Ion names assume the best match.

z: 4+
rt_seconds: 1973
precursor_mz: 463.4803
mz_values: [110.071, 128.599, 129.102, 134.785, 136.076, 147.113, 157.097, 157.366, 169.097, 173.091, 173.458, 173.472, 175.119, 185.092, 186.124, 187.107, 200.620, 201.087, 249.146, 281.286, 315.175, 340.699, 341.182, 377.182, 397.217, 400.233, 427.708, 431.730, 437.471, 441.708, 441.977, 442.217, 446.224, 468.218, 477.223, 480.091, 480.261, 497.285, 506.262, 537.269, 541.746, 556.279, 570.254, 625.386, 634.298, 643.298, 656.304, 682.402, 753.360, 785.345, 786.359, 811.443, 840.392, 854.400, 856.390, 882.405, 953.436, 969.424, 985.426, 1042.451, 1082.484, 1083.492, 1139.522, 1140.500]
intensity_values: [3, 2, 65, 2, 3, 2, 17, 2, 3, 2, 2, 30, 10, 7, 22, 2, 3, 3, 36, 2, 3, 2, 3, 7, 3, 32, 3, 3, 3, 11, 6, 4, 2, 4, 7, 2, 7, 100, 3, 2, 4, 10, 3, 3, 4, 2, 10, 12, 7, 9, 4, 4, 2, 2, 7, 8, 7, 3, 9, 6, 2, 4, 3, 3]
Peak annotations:
157.097	a2
173.091	internal EA-CO
175.119	y1
185.092	b2
186.124	internal GK
200.620	y3++
201.087	internal EA
249.146	y4++
397.217	y7-H2O++
400.233	y3
480.261	y4-NH3
497.285	y4
506.262	y9++
537.269	y14+++
556.279	y15+++
625.386	y5
682.402	y6
811.443	y7
840.392	b8
969.424	b9
Plausible peptides: {"SPGTRPEDEAEGKPPQR": "99%"}
Modifications: none | Elemental formula: C76H123N25O29 | Mass error: +0.1 ppm | Bond coverage: 10 of 16 | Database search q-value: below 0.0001 | Protein: Sodium- and chloride-dependent taurine transporter (SLC6A6, P31641) | Location: 25-41 | Species: Homo sapiens | Stretches of unproven order: S1-P2, T4-D8, P15-Q16

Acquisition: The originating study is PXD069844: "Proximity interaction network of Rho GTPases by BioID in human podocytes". Source species: Homo sapiens. Sample conditions: material: immortalized podocytes, streptavidin pulldown. Enzyme used for proteolysis: trypsin. For these measurements the instrument was Orbitrap Fusion.